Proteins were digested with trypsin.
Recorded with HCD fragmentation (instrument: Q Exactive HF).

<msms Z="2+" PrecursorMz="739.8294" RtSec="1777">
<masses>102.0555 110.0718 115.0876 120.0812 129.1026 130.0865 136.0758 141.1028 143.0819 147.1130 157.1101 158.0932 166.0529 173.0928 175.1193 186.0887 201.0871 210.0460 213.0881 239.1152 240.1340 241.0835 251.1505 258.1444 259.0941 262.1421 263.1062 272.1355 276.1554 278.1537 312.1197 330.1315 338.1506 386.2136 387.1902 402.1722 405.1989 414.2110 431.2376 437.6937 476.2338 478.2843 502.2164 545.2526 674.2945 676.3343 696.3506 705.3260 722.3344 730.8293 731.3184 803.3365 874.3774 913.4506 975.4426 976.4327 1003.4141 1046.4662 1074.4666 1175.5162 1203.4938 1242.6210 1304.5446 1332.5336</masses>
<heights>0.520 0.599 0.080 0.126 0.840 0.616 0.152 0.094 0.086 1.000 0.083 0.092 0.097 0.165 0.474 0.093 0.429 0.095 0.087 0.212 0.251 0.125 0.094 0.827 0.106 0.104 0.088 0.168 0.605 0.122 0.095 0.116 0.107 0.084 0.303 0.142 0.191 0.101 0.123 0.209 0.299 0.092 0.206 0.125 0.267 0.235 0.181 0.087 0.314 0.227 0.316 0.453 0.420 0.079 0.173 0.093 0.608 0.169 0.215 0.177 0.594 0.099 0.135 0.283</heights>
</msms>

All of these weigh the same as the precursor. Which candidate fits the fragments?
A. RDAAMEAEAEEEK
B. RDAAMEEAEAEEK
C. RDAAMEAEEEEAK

Which one? B, RDAAMEEAEAEEK. b and y ions that find a matching peak: 12 for A, 17 for B and 11 for C.

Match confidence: confident
Identified fragments:
Imm-E 102.0555
int(AA-CO) 115.0876
y1-H2O 129.1026
y1-NH3 130.0865
int(AA) 143.0819
y1 147.1130
int(EA-CO) 173.0928
int(EA) 201.0871
int(EE-H2O) 241.0835
y2-H2O 258.1444
int(EE) 259.0941
b2 272.1355
y2 276.1554
int(EEA-H2O) 312.1197
int(EEA) 330.1315
a4 386.2136
y3-H2O 387.1902
b7(2+) 402.1722
y3 405.1989
b4 414.2110
b8(2+) 437.6937
y4 476.2338
b9(2+) 502.2164
b5 545.2526
b6 674.2945
prec-H2O(2+) 730.8293
prec-NH3(2+) 731.3184
b7 803.3365
b8 874.3774
b9 1003.4141
a10 1046.4662
b10 1074.4666
b11 1203.4938
y12-H2O 1304.5446
b12 1332.5336